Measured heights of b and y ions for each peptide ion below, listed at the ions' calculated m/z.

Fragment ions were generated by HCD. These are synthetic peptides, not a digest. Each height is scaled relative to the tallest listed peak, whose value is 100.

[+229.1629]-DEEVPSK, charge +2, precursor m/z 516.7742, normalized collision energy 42
886.436  4 [b6];
702.351  36 [b4];
603.282  100 [b3];
474.240  22 [b2];
345.197  8 [b1];
331.198  26 [y3];
234.145  20 [y2];
147.113  14 [y1]

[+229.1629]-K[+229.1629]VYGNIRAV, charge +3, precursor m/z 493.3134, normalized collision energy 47
1020.624  8 [b5];
906.581  4 [b4];
891.505  21 [y8];
792.436  31 [y7];
629.373  26 [y6];
587.428  13 [b1];
572.352  7 [y5];
567.358  17 [b6^2];
510.816  100 [b5^2];
458.309  6 [y4];
453.794  63 [b4^2];
425.284  30 [b3^2];
345.224  14 [y3];
343.752  28 [b2^2];
294.218  37 [b1^2];
189.123  10 [y2];
118.086  19 [y1]

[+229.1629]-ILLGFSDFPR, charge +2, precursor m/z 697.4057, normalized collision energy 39
1051.557  20 [y9];
975.571  43 [b7];
938.473  15 [y8];
860.544  4 [b6];
825.389  10 [y7];
773.512  7 [b5];
626.444  18 [b4];
569.422  21 [b3];
456.338  38 [b2];
419.240  100 [y3];
343.254  50 [b1];
272.172  17 [y2];
175.119  27 [y1]

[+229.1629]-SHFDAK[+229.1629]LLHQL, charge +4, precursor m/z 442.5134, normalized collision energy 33
716.357  5 [b4];
685.913  69 [b8^2];
657.393  14 [y9^2];
629.371  36 [b7^2];
623.388  2 [y5];
583.858  11 [y8^2];
572.829  17 [b6^2];
545.984  4 [b10^3];
526.345  9 [y7^2];
510.303  2 [y4];
503.298  15 [b9^3];
490.826  3 [y6^2];
457.611  13 [b8^3];
454.261  63 [b2];
419.917  88 [b7^3];
397.219  9 [y3];
394.200  7 [b5^2];
382.222  100 [b6^3];
358.682  32 [b4^2];
317.202  12 [b1];
301.168  6 [b3^2];
260.160  7 [y2];
227.634  21 [b2^2];
132.102  9 [y1]